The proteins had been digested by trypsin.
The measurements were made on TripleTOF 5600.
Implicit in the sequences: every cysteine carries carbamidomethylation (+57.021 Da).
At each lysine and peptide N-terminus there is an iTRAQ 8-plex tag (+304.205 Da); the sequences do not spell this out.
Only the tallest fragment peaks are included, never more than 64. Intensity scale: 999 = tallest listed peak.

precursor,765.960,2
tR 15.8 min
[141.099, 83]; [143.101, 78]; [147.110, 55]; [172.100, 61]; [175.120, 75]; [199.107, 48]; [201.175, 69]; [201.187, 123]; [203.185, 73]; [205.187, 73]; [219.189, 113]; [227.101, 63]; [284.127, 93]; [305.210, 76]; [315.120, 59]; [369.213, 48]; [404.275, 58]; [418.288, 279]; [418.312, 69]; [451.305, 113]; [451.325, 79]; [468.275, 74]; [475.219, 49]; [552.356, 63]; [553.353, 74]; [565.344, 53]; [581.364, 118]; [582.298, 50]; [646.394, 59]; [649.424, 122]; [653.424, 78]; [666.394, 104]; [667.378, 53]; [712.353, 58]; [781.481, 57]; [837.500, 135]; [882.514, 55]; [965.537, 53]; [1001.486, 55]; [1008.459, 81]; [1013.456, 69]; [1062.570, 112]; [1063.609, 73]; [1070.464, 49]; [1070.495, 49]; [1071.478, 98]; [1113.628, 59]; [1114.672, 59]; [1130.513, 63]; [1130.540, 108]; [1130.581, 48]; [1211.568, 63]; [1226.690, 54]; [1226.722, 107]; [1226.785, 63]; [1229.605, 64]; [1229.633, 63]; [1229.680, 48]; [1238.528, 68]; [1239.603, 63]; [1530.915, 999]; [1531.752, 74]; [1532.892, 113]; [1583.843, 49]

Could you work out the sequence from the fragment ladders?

The neutral mass is 1529.905 Da for the 2+ precursor at m/z 765.960.

Reading the y ions from the C-terminus, with water plus a proton (19.018) as the start:
y1 451.325: +432.307 = K(+304.21)
y2 552.356: +101.031 = T
y3 649.424: +97.068 = P
y5 837.500: +188.076 = a gap (could be G + M, or S + T, in either order)
y7 1113.628: +276.128 = a gap (could be E + F, or L/I + Y, in either order)
Step from the final y ion to the whole peptide (MH+): 417.28 = L/I with the terminal +304.21

Stepping through the b ions from the N-terminus, beginning from a proton (1.007):
b1 418.288: +417.281 = L/I with the terminal +304.21
b2 581.364: +163.076 = Y
b4 781.481: +200.117 = a gap (could be L/I + S, or T + V, in either order)
b5 882.514: +101.033 = T
The gap from the last b ion to the whole peptide (MH+, less water) is 630.39, which corresponds to a stretch that the mass alone does not identify

The complement of y 837.500 lies 113.06 from b 581.364: L/I
The complement of y 837.500 lies 87.06 from b 781.481: S

The match is the peptide IYLSTPTK. Its calculated mass is 1529.928 Da. These steps cannot tell L from I.

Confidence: secure, 99%
Fragment matches: 418.288: b1 | 451.325: y1 | 552.356: y2 | 581.364: b2 | 649.424: y3 | 781.481: b4 | 837.500: y5 | 882.514: b5 | 1113.628: y7